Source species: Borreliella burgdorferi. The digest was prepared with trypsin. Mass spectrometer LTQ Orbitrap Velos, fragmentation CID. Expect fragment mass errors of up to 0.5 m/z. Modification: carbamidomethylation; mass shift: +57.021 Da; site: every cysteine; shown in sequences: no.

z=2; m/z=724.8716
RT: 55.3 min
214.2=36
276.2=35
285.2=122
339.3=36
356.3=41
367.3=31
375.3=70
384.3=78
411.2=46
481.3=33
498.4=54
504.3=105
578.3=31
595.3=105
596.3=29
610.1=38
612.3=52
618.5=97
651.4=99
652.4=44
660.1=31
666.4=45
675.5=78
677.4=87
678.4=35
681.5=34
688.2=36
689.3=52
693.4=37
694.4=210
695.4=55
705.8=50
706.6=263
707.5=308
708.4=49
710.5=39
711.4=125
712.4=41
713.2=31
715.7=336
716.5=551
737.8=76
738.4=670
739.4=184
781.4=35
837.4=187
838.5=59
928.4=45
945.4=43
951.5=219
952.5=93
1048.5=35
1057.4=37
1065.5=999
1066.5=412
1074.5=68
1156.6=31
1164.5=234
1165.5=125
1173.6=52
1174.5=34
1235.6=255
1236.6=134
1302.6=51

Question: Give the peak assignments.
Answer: b2 (214.2), y2 (276.2), b3 (285.2), a4 (356.3), b4-NH3 (367.3), y3 (375.3), b4 (384.3), b5-NH3 (481.3), b5 (498.4), y4 (504.3), b6-NH3 (595.3), b6-NH3 isotope (596.3), b6 (612.3), y11 2+ (618.5), y5 (651.4), y5 isotope (652.4), y12 2+ (675.5), b7-H2O (693.4), b7-NH3 (694.4), b7-NH3 isotope (695.4), b7 (711.4), b7 isotope (712.4), parent-H2O 2+ (715.7), y6 (738.4), y6 isotope (739.4), b8-NH3 (781.4), y7 (837.4), y7 isotope (838.5), b9-NH3 (928.4), b9 (945.4), y8 (951.5), y8 isotope (952.5), y9-NH3 (1048.5), y9 (1065.5), y9 isotope (1066.5), b10 (1074.5), b11-NH3 (1156.6), y10 (1164.5), y10 isotope (1165.5), b11 (1173.6), b11 isotope (1174.5), y11 (1235.6), y11 isotope (1236.6), b12 (1302.6)

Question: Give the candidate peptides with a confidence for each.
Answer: VNAVNNVSFEVEK
Probability correct: 0.99

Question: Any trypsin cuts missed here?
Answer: It has none.

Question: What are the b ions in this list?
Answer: b2, b3, b4, b5, b6, b7, b9, b10, b11 and b12.

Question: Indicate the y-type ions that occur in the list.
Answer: y2, y3, y4, y5, y6, y7, y8, y9, y10, y11 and y12.